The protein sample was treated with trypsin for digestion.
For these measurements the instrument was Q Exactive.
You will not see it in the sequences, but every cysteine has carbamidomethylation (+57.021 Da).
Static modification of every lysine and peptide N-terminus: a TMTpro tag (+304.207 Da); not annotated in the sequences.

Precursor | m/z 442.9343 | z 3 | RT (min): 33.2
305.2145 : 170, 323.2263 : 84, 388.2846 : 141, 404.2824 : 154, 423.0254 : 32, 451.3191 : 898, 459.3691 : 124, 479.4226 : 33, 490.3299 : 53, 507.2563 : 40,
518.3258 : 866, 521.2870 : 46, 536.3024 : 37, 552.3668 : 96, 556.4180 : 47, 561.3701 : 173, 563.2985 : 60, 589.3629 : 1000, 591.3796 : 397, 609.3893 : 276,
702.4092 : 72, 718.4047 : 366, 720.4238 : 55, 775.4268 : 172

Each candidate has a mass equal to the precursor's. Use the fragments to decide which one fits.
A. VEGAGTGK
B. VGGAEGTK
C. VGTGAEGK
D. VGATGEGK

B

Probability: 99%
Annotation: [(451.32, "y1"), (552.37, "y2"), (609.39, "y3"), (404.28, "b1"), (518.33, "b3"), (589.36, "b4"), (718.40, "b5"), (775.43, "b6"), (591.38, "y3-H2O"), (720.42, "y4-H2O"), (490.33, "a3"), (561.37, "a4"), (305.21, "intact tag")]